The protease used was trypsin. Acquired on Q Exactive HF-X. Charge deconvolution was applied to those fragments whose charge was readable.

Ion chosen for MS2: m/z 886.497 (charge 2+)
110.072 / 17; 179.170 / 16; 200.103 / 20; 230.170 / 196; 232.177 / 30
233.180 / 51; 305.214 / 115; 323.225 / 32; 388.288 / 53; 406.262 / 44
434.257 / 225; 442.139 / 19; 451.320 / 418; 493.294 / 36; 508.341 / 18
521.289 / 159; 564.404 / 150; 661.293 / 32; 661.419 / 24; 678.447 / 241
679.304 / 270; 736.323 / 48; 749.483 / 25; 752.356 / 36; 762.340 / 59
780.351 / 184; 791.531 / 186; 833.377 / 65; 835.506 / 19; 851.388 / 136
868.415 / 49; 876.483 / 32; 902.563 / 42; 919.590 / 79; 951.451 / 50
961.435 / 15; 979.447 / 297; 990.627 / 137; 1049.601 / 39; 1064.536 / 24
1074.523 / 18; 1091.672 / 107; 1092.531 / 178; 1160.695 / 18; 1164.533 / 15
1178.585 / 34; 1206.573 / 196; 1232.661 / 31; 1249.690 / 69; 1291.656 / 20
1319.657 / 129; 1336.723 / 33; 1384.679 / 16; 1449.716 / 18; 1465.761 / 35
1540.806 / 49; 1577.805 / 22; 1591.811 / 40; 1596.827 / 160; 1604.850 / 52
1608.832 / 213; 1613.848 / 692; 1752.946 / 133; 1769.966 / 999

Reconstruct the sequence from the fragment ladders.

Converting the precursor at m/z 886.497 (2+) to neutral mass gives 1770.979 Da.

y ions, from the C-terminus, starting at water plus a proton (19.018):
y1 451.320: +432.302 = K(+304.21)
y2 564.404: +113.084 = L/I
y3 678.447: +114.043 = N
y4 791.531: +113.084 = L/I
y5 919.590: +128.059 = Q
y6 990.627: +71.037 = A
y7 1091.672: +101.045 = T
From the end of the y ladder to the whole peptide (MH+): 680.31 = a gap, left open

b ions: N-terminus first, starting mass one proton (1.007):
b1 434.257: +433.250 = E with the terminal +304.21
b2 521.289: +87.032 = S

b 521.289 plus y 1091.672 differs from the neutral mass plus two protons by 160.03 = C(+57.02)

Matched to (tmtpro)-ESC(cam)TAQLNIK(tmtpro), 1770.980 Da calc. Telling L from I takes more than these masses.

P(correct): 99%
Annotation: [(451.320, "y1"), (564.404, "y2"), (678.447, "y3"), (791.531, "y4"), (919.590, "y5"), (990.627, "y6"), (1091.672, "y7"), (434.257, "b1"), (521.289, "b2"), (661.419, "y3-NH3"), (902.563, "y5-NH3"), (406.262, "a1"), (493.294, "a2"), (305.214, "tag ion")]